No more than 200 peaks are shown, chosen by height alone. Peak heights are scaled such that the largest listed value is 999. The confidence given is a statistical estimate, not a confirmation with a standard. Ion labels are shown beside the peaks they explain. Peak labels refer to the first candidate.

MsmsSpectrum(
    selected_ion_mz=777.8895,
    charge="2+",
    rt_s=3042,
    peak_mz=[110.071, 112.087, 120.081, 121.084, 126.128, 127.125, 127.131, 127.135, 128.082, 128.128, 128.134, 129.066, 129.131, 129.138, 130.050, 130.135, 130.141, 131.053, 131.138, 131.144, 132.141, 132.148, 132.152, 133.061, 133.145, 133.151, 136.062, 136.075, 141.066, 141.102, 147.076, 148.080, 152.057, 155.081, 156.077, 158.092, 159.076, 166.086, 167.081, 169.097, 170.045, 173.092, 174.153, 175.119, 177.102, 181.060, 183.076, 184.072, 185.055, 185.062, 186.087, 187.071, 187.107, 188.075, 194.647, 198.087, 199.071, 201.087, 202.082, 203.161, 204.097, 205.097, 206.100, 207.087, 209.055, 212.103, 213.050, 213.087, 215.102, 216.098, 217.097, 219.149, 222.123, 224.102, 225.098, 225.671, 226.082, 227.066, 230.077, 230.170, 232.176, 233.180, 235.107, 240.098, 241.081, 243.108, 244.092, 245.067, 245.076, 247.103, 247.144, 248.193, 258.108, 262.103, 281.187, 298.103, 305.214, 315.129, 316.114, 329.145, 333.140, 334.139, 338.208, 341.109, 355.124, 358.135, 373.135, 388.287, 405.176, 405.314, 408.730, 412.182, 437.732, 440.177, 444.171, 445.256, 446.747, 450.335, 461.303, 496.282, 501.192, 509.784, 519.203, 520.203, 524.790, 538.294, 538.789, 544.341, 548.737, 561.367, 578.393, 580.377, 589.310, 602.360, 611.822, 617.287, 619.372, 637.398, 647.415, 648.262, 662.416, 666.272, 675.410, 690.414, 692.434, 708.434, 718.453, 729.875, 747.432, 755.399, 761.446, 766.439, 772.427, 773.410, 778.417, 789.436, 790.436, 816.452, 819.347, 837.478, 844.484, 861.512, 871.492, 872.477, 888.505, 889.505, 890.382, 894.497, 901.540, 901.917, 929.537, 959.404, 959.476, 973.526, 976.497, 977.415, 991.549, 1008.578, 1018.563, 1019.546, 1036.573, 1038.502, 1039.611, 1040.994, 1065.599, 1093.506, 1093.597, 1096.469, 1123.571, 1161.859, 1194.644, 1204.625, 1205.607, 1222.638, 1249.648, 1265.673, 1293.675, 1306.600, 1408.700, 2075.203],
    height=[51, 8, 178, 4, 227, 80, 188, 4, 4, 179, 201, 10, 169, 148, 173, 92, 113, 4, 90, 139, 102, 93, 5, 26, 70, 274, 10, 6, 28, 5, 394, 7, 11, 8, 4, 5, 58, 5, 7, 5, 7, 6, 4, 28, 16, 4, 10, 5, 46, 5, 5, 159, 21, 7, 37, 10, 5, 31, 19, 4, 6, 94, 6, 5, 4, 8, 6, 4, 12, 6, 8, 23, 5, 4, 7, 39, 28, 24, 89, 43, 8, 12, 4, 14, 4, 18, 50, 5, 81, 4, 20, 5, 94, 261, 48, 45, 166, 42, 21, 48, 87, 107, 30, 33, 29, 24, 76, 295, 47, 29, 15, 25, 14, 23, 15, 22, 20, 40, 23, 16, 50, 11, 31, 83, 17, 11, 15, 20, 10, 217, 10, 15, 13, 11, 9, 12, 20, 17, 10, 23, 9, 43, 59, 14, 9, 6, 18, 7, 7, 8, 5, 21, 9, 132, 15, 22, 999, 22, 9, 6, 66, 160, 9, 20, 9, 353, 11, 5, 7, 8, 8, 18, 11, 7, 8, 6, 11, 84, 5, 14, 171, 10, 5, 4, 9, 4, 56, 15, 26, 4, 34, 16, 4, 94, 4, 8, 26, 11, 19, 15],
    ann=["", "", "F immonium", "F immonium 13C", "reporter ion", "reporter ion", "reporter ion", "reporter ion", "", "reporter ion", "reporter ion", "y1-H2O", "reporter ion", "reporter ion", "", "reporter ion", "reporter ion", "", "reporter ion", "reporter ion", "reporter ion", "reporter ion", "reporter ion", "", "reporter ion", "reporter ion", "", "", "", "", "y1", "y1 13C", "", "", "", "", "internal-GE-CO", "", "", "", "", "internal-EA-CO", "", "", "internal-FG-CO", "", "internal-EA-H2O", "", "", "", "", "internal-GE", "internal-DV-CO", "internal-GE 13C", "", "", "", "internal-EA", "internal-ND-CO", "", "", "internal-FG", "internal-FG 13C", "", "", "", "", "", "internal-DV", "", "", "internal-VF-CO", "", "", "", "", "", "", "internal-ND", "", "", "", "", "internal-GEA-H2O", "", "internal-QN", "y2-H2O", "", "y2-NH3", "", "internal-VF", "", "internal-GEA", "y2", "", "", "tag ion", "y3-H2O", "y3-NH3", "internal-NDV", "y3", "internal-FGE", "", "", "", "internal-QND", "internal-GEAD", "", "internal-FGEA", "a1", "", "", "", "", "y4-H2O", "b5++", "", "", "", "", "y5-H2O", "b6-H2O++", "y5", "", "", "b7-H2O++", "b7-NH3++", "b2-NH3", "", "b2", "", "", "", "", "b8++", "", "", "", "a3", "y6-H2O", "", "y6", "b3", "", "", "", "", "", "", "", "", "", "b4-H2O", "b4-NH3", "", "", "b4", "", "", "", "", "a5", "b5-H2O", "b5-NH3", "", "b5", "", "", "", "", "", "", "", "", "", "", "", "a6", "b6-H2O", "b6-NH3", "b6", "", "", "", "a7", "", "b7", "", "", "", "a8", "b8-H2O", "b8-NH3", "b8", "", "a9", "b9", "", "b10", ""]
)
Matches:
* K[TMTpro]QNDVFGEADQ [high]
Mods: a TMTpro tag on K1
Chemical formula: C60[13C]7H104N16[15N]2O24
Backbone bonds with an ion: 9 of 10
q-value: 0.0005
Organism: Rattus norvegicus
Measured neutral mass: 1553.764 Da

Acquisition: The sample was obtained from Rattus norvegicus. The sample: material: hippocampus; time: aged (70 weeks old at start); extract: phosphopeptide enrichment; tmt mix: ethanol gavage and water gavage rats; fraction: 4. The sample was digested using trypsin. Instrument: Q Exactive HF.